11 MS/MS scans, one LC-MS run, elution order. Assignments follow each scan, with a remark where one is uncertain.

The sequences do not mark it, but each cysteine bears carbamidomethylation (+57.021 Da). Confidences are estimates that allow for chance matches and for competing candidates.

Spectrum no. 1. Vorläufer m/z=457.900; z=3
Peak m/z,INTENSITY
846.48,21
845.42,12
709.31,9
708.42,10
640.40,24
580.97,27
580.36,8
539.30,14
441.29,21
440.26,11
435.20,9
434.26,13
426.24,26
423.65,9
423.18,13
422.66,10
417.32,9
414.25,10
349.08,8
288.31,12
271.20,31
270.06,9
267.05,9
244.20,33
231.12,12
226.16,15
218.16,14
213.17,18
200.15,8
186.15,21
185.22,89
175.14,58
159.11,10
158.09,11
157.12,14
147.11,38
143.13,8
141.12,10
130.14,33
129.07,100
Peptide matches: none found

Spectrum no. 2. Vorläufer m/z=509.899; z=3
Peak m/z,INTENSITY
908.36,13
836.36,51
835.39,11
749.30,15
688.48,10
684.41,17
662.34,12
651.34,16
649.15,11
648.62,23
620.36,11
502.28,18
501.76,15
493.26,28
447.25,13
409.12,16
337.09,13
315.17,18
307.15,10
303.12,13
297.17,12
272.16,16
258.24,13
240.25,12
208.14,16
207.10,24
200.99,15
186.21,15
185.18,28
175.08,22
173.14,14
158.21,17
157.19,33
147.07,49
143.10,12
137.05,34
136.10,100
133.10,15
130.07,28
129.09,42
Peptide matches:
  ISNAFEDATDCKR via the M+1 peak	very weak
  AACGM(ox)NSSAMRSIR	very weak
The evidence is split between these peptides.
Annotation (top candidate):
* 157.19 = y1-H2O
* 173.14 = a2
* 175.08 = y1
* 200.99 = b2
* 297.17 = b3-H2O
* 303.12 = y2
* 315.17 = b3
* 662.34 = b6

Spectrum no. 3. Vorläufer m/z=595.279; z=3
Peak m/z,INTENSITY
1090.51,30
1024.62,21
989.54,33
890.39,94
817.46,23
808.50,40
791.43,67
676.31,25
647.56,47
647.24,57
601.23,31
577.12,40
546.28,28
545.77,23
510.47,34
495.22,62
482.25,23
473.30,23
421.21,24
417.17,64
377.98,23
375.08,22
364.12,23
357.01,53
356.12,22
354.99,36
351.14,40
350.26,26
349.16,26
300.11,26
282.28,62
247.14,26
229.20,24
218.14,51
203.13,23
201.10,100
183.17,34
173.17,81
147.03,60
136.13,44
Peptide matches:
  SAEAHGQQTGGLTEGNAR	strong
Annotation:
* 229.20 = y2-NH3
* 417.17 = y4
* 546.28 = y5
* 647.24 = y6
* 817.46 = y8
* 1024.62 = b11

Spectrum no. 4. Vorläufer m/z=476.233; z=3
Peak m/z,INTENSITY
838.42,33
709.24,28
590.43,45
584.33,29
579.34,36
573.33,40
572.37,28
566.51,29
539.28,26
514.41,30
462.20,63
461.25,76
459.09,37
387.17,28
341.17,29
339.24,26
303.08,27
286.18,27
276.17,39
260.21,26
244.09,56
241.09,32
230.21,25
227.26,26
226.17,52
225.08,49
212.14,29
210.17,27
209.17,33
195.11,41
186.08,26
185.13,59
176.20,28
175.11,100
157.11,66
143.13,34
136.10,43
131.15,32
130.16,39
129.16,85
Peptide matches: no confident match

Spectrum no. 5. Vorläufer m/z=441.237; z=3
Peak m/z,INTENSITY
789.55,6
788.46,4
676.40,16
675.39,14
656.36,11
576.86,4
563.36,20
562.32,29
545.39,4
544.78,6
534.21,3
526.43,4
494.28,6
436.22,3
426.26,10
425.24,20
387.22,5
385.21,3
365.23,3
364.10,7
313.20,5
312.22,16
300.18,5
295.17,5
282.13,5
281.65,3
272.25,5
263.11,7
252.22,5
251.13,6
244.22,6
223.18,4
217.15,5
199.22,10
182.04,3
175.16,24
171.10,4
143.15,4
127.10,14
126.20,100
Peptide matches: unknown

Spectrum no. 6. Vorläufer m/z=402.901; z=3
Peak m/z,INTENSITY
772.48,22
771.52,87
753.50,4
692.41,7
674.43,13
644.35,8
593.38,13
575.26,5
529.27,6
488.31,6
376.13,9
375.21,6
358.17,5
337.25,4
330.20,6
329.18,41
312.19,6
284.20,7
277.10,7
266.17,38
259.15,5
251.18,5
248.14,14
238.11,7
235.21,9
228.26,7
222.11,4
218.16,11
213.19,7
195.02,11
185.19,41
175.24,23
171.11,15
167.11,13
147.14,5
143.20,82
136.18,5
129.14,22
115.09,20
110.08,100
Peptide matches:
  AVAGHPSVISLR	weak
Annotation:
* 110.08 = immonium H
* 143.20 = a2
* 171.11 = b2
* 175.24 = y1
* 358.17 = y3-NH3
* 375.21 = y3
* 488.31 = y4
* 674.43 = y6
* 753.50 = y7-H2O
* 771.52 = y7
* 772.48 = y7+i

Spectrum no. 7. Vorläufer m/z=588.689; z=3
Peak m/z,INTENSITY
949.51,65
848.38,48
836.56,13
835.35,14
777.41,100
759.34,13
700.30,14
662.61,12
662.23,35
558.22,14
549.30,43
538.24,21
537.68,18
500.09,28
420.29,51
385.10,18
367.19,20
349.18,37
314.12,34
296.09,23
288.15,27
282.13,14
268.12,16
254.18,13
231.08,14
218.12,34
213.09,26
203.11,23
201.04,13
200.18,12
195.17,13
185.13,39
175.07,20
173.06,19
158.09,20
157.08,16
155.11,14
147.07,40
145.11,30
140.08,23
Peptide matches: no confident match

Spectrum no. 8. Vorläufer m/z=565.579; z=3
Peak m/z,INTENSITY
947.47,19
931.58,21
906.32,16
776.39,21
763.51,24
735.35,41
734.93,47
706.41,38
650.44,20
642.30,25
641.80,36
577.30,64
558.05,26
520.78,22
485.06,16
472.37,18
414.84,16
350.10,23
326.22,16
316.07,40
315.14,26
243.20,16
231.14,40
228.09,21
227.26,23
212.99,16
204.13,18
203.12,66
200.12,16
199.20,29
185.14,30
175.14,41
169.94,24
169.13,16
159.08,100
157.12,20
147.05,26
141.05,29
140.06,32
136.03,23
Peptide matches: unidentified

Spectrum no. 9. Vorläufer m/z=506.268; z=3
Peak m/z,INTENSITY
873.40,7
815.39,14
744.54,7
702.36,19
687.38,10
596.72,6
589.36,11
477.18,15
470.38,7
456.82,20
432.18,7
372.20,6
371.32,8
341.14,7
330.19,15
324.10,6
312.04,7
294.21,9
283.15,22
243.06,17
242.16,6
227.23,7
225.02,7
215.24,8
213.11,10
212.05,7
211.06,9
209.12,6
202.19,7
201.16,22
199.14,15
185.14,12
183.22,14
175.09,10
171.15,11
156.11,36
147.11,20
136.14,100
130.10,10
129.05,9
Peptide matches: unknown

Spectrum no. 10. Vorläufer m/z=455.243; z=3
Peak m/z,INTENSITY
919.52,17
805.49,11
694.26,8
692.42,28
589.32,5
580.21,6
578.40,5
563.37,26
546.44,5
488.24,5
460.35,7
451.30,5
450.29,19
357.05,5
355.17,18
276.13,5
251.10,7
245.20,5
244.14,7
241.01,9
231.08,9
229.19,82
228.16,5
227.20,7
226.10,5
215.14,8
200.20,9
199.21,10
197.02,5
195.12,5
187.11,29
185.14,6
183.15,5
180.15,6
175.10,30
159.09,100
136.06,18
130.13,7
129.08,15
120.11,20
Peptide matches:
  SVEENLELFKR	very strong
Annotation:
* 120.11 = immonium F
* 159.09 = a2
* 175.10 = y1
* 187.11 = b2
* 450.29 = y3
* 460.35 = y7^2
* 546.44 = y4-NH3
* 563.37 = y4
* 589.32 = y9^2
* 692.42 = y5
* 805.49 = y6
* 919.52 = y7

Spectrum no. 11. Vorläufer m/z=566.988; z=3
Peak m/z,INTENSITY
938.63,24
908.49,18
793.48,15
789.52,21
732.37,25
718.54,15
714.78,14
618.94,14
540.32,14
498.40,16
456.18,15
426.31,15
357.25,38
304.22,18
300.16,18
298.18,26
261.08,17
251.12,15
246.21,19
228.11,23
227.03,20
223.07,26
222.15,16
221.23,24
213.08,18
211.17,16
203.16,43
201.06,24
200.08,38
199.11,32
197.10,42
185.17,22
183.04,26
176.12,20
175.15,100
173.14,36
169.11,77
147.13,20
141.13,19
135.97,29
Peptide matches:
  LAANRSALLESIERR	weak
Annotation:
* 175.15 = y1
* 185.17 = b2
* 228.11 = a3
* 456.18 = b9^2
* 789.52 = y6
* 793.48 = y14^2

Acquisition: Organism(s): Prymnesium parvum. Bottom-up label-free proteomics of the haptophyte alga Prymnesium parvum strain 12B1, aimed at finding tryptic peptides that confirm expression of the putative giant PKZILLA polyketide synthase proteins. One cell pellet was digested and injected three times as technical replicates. Conditions of this sample: strain: 12B1; material: lyophilized cell pellet; extract: tryptic peptides (urea/SDS lysate). The digestion used trypsin. MS/MS on Orbitrap Fusion, fragmentation by HCD. Fragment masses are of low resolution, good to about 0.5 m/z.